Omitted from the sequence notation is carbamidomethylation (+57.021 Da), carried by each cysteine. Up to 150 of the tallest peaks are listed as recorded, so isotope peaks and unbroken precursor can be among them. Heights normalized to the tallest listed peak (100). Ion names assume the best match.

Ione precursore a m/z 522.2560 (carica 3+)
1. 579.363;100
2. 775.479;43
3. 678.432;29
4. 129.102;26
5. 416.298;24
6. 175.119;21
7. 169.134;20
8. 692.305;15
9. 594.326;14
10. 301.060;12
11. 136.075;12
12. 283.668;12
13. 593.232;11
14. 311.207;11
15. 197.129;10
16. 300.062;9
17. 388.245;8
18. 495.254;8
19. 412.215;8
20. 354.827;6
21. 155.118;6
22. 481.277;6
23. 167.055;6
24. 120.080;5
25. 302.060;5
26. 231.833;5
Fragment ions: 579.363 [y4] | 775.479 [y6] | 678.432 [y5] | 416.298 [y3] | 175.119 [y1] | 169.134 [int VP-CO] | 692.305 [b6-H3PO4] | 136.075 [immonium Y] | 593.232 [b5-H3PO4] | 311.207 [b3-H3PO4] | 197.129 [int VP] | 388.245 [y6++]
Putative peptide: S(ph)IKS(ph)DVPVYLKR - confident, 99%
Elemental formula: C64H111N17O24P2; Calculated mass: 1563.7463 Da; Explained intensity: 71%; Bonds covered: 5 of 11; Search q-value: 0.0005; Source protein: Centrosomal protein of 170 kDa (CEP170, Q5SW79); Position in protein: 356-367; Species: Homo sapiens

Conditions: The sample was sourced from Homo sapiens. The study asks how bone marrow adipocytes change the signalling of acute lymphoblastic leukaemia cells. Nalm-6 cells were co-cultured with 3T3-L1 adipocytes or pre-adipocytes for 24 or 72 h, then profiled by label-free phosphoproteomics. There were two biological replicates per condition, each injected twice. The protein sample was treated with trypsin for digestion. The instrument in this experiment was Q Exactive.